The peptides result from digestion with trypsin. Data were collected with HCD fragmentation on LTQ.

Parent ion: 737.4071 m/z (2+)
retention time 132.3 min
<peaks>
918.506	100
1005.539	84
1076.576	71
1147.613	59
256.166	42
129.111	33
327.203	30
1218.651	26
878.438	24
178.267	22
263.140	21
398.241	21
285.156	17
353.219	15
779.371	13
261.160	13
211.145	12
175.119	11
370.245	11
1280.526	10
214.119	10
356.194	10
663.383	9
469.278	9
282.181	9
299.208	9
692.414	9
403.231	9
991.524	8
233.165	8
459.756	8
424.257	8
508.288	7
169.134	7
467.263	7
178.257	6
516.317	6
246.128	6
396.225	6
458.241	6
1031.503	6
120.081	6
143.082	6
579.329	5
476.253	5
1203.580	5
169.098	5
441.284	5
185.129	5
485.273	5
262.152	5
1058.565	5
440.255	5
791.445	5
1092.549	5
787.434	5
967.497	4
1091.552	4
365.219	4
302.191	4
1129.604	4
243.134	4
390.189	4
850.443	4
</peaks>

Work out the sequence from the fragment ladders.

The precursor at m/z 737.4071 with charge 2+ has a neutral mass of 1472.800 Da.

y series, read from the C-terminus, beginning at water plus a proton (19.018):
y1 175.119: +156.101 = R
y2 262.152: +87.033 = S
y4 508.288: +246.136 = a mass that would fit F + V
y5 579.329: +71.041 = A
y6 692.414: +113.085 = L/I
y8 918.506: +226.092 = a mass that would fit E + P
y9 1005.539: +87.033 = S
y10 1076.576: +71.037 = A
y11 1147.613: +71.037 = A
y12 1218.651: +71.038 = A
Final y -> MH+: 255.16 = a mass that would fit R + V

b fragments, read from the N-terminus, starting with one proton (1.007):
b2 143.082: +142.075 = tentatively A + A
b3 256.166: +113.084 = L/I
b4 327.203: +71.037 = A
b5 398.241: +71.038 = A
b6 469.278: +71.037 = A

Reading, N- to C-terminus: [142.075]LAAAS[226.092]LA[246.136]SR (unresolved stretches are given as masses). Mass does not tell L from I, so L stands for either.

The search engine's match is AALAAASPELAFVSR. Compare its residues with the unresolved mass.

AA accounts for the 142.075 gap (calc. 142.074).
PE accounts for the 226.092 gap (calc. 226.095).
FV accounts for the 246.136 gap (calc. 246.137).
Its calculated mass is 1472.799 Da, and the precursor gives 1472.800.

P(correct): 99%
Peaks accounted for:
918.506 → y8
1005.539 → y9
1076.576 → y10
1147.613 → y11
256.166 → b3
327.203 → b4
1218.651 → y12
398.241 → b5
175.119 → y1
370.245 → a5
214.119 → int(AAA)
469.278 → b6
299.208 → a4
692.414 → y6
459.756 → y8++
508.288 → y4
120.081 → imm F
143.082 → b2
579.329 → y5
441.284 → a6
185.129 → int(AL)
262.152 → y2
1058.565 → y10-H2O
1129.604 → y11-H2O
243.134 → int(EL)